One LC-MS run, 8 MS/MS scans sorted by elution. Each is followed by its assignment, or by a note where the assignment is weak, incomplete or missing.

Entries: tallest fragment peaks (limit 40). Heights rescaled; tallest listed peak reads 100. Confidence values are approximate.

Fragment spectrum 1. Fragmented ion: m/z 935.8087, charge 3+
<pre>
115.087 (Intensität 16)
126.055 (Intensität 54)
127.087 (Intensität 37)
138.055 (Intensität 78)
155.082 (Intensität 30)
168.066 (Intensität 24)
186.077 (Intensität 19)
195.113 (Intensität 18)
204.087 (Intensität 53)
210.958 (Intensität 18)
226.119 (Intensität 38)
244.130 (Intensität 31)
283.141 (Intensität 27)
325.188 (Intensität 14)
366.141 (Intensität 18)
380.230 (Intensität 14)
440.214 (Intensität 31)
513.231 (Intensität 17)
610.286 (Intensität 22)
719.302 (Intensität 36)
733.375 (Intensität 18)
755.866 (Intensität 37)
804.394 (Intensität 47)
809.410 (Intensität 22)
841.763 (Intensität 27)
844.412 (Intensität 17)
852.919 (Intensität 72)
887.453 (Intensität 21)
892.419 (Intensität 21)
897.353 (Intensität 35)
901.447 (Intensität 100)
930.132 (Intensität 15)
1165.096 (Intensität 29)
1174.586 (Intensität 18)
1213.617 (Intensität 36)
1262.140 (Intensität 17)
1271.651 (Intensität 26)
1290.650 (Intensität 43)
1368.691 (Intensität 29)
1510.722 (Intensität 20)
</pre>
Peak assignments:
226.119  b2
283.141  b3
380.230  int(PPGK)
513.231  y5
610.286  y6
733.375  y15²⁺
841.763  y26³⁺
892.419  y9
930.132  precursor-NH3³⁺
1165.096  y24²⁺
1174.586  y12
1213.617  y25²⁺
1262.140  y26²⁺
1271.651  y13
1290.650  y27²⁺
1368.691  y14
Best candidate: PQGPPPQGGNKPQGPPPPGKPQGPPPQGD 90%

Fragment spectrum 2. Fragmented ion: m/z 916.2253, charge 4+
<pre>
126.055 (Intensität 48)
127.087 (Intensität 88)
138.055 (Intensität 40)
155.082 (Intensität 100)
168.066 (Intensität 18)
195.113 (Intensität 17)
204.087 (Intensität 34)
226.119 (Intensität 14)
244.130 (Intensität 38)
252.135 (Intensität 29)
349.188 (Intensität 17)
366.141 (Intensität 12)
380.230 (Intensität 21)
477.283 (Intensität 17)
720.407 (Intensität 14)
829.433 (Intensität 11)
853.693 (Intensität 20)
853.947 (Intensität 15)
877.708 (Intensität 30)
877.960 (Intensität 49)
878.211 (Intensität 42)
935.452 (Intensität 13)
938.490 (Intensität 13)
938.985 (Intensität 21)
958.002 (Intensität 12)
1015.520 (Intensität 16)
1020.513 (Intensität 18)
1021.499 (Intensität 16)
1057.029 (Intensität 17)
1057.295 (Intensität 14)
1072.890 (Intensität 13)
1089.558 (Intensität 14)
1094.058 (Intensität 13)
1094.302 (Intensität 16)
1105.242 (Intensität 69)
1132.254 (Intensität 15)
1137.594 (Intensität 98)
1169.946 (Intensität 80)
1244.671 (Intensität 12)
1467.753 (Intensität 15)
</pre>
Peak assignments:
127.087  a2
155.082  b2
195.113  int(PP)
226.119  int(PQ)
244.130  y2-H2O
252.135  b3
349.188  b4
380.230  int(PPGK)
477.283  int(PPPGK)
829.433  b18²⁺
877.708  y36⁴⁺
877.960  y36⁴⁺ isotope
878.211  y36⁴⁺ 2nd isotope
938.985  y19²⁺
1020.513  y10
1072.890  y33³⁺
1105.242  y34³⁺
1137.594  y35³⁺
1169.946  y36³⁺
1467.753  y30²⁺
Best candidate: GPPPPPGKPQGPPPQGGNKPQ[Deamidated]GPPPPGKPQGPPPQGDK 15% / GPPPPPGKPQGPPPQGGNKPQGPPPPGKPQ[Deamidated]GPPPQGDK 15% / GPPPPPGKPQGPPPQGGN[Deamidated]KPQGPPPPGKPQGPPPQGDK 10% / GPPPPPGKPQGPPPQGGNKPQGPPPPGKPQGPPPQ[Deamidated]GDK 10%

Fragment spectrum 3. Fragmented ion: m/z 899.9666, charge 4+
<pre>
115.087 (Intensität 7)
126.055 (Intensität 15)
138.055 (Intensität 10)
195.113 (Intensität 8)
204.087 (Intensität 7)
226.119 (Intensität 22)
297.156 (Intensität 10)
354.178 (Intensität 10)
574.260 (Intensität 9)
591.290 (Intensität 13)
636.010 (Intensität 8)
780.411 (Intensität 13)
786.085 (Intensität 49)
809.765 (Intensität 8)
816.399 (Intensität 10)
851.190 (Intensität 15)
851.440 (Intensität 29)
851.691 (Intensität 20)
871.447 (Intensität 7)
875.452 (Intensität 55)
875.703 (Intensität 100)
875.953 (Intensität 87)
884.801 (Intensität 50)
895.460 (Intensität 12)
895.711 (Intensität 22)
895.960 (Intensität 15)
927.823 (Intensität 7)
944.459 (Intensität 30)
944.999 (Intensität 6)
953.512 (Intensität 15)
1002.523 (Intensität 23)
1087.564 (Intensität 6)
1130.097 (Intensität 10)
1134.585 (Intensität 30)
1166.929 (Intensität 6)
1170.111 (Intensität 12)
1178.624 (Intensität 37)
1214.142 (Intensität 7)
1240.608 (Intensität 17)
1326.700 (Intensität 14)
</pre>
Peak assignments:
195.113  b2
226.119  y2-H2O
297.156  int(PQA)
354.178  int(PQQ)
574.260  b7-NH3
591.290  b7
636.010  y18³⁺
786.085  y23³⁺
809.765  y24³⁺
816.399  b9
851.190  y34⁴⁺
851.440  y34⁴⁺ isotope
851.691  y34⁴⁺ 2nd isotope
875.452  y35⁴⁺
875.703  y35⁴⁺ isotope
875.953  y35⁴⁺ 2nd isotope
884.801  y26³⁺
895.460  precursor-NH3⁴⁺
895.711  precursor-NH3⁴⁺ isotope
895.960  precursor-NH3⁴⁺ 2nd isotope
944.459  b10
944.999  y18-NH3²⁺
953.512  y18²⁺
1002.523  y29³⁺
1130.097  y22²⁺
1134.585  y34³⁺
1166.929  y35³⁺
1170.111  y23-NH3²⁺
1178.624  y23²⁺
1214.142  y24²⁺
1240.608  b13
1326.700  y26²⁺
Best candidate: PPPAGGNPQQPQAPPAGQPQGPPRPPQGGRPSRPPQ via the M+1 peak 90%

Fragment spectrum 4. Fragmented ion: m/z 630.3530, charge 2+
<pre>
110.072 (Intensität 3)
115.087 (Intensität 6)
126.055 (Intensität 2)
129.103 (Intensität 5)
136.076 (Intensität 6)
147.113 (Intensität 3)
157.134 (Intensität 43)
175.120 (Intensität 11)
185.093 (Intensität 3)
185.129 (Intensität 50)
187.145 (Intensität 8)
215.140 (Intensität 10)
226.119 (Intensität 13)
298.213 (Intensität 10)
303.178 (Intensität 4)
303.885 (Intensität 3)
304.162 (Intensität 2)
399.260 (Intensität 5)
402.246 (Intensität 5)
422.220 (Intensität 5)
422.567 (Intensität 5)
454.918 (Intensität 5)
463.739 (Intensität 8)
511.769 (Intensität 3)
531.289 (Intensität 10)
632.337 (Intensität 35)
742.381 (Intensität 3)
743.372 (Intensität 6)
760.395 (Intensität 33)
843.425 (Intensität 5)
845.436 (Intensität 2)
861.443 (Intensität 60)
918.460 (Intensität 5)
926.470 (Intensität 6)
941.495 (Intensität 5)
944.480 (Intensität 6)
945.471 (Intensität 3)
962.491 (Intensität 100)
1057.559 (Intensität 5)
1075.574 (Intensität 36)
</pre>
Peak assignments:
157.134  a2
175.120  y1
185.129  b2
187.145  int(LT-CO)
215.140  int(LT)
298.213  b3
303.178  y2
399.260  b4
402.246  y3
422.220  y7-H2O²⁺
531.289  y4
632.337  y5
742.381  y6-H2O
743.372  y6-NH3
760.395  y6
861.443  y7
944.480  y8-H2O
945.471  y8-NH3
962.491  y8
1057.559  y9-H2O
1075.574  y9
Best candidate: ALLTTQTQ[Deamidated]VQR 95%

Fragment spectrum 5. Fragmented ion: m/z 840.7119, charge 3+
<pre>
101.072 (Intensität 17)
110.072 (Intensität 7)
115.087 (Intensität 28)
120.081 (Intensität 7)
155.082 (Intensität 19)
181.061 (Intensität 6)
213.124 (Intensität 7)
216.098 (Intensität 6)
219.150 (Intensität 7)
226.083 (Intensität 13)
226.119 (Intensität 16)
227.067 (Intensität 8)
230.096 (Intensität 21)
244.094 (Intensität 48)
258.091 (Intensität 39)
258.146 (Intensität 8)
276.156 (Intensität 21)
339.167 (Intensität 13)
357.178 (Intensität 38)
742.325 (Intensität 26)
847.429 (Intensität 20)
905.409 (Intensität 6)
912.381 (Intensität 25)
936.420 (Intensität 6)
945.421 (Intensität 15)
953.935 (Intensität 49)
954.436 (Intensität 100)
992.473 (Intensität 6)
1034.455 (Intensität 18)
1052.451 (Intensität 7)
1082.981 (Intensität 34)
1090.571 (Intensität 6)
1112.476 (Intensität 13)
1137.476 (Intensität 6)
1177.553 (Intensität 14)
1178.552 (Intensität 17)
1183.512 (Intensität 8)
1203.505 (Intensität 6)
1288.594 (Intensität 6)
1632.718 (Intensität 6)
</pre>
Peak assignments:
101.072  a1
110.072  imm H
155.082  int(PG)
216.098  a2
226.083  b2-H2O
227.067  b2-NH3
230.096  int(PC[Carbamidomethyl]-CO)
244.094  b2
258.091  int(PC[Carbamidomethyl])
258.146  y2-H2O
276.156  y2
339.167  b3-H2O
357.178  b3
742.325  y6
905.409  y17²⁺
945.421  y18-NH3²⁺
953.935  y18²⁺
954.436  y18²⁺ isotope
992.473  y8
1177.553  y11
1178.552  y11 isotope
1288.594  y12-NH3
Best candidate: QDLPC[Carbamidomethyl]PGTC[Carbamidomethyl]SVQGGAHISTYDEK 90%

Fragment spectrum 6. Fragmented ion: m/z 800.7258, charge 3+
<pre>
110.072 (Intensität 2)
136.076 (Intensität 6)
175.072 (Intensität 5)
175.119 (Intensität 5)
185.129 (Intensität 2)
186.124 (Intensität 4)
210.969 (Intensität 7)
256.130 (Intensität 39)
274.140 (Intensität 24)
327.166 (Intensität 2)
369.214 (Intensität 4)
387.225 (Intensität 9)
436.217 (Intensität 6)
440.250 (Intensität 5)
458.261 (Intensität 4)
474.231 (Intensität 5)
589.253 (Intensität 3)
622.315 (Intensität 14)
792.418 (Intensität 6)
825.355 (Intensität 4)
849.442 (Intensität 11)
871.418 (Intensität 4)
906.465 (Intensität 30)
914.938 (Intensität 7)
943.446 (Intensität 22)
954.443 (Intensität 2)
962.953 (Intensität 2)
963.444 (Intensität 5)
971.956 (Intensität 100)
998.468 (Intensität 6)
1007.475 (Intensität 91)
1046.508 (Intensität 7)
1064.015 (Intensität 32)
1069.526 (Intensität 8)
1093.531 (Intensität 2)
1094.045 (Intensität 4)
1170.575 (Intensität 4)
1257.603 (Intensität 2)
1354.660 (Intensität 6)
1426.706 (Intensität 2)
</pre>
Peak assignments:
136.076  imm Y
175.072  b2
175.119  y1
185.129  int(LA)
256.130  b3-H2O
274.140  b3
369.214  b4-H2O
387.225  b4
436.217  y4
440.250  b5-H2O
458.261  b5
622.315  y6
792.418  y8
849.442  y9
871.418  y17²⁺
906.465  y10
914.938  y18²⁺
943.446  y19²⁺
962.953  y20-H2O²⁺
963.444  y20-NH3²⁺
971.956  y20²⁺
998.468  y21-H2O²⁺
1007.475  y21²⁺
1046.508  b11
1064.015  y22²⁺
1069.526  y11
1170.575  y12
1257.603  y13
1354.660  y14
Best candidate: SSVLAGGSC[Carbamidomethyl]RAPSTYGGGLSVSSSR 99%

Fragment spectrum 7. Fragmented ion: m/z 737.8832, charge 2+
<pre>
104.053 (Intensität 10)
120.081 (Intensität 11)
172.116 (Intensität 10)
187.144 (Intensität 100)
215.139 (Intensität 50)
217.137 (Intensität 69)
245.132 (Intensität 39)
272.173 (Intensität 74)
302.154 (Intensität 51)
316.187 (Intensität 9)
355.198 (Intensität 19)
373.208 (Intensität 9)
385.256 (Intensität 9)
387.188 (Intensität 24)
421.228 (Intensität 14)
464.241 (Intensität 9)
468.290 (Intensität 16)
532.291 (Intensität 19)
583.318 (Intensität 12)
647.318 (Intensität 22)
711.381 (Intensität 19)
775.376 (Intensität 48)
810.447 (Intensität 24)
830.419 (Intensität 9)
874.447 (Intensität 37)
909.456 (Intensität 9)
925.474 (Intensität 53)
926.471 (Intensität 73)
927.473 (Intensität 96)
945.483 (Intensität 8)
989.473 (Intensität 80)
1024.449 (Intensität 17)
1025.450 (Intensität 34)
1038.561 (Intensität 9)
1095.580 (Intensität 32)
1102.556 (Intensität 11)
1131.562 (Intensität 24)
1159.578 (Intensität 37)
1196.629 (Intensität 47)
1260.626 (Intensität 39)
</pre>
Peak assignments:
104.053  imm M
187.144  a2
215.139  b2
272.173  y2
316.187  b3
355.198  b4-H2O
373.208  b4
385.256  y3
387.188  int(TGLD)
468.290  y4-CH4SO
532.291  y4
583.318  y5-CH4SO
647.318  y5
711.381  y6-CH4SO
775.376  y6
810.447  y7-CH4SO
874.447  y7
925.474  y8-CH4SO
989.473  y8
1038.561  y9-CH4SO
1095.580  y10-CH4SO
1102.556  y9
1159.578  y10
1196.629  y11-CH4SO
1260.626  y11
Best candidate: TLTGLDVQDM[Oxidation]LPR 99%

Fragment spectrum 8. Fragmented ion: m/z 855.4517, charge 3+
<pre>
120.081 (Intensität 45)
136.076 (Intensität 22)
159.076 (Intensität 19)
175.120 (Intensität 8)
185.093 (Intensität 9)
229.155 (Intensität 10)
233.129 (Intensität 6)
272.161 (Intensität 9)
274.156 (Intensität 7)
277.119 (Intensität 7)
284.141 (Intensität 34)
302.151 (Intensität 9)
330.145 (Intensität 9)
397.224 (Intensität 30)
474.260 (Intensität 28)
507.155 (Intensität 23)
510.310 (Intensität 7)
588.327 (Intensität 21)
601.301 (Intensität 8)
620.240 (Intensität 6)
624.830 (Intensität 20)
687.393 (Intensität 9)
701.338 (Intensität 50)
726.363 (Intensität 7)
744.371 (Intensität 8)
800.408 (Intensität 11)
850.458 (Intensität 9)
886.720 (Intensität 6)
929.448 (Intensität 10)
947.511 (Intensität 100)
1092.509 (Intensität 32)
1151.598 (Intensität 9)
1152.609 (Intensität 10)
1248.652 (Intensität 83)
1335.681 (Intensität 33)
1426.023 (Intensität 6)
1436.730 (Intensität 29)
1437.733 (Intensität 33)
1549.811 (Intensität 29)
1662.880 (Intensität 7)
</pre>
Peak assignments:
120.081  imm F
136.076  imm Y
159.076  b2
175.120  y1
185.093  int(PS)
272.161  b3
284.141  int(PW)
302.151  int(PGF)
397.224  int(PWI)
474.260  y7²⁺
510.310  int(PWIL)
588.327  y4
601.301  b6-H2O
624.830  y10²⁺
687.393  y5
744.371  int(PSYPWI)
850.458  y6
947.511  y7
1151.598  y9
1152.609  y9 isotope
1248.652  y10
1335.681  y11
1436.730  y12
1437.733  y12 isotope
1549.811  y13
Best candidate: TGLPSYPWILTSPGFPYVYHIR 99%

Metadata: In terms of species, the sample is from Homo sapiens. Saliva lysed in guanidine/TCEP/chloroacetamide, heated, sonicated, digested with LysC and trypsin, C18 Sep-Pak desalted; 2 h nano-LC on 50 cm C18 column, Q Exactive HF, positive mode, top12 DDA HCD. Sample conditions: material: stimulated saliva; extract: LysC and trypsin digest; method: nano-LC C18 reversed phase, Q Exactive HF, top12 DDA HCD. MS/MS fragmentation: HCD.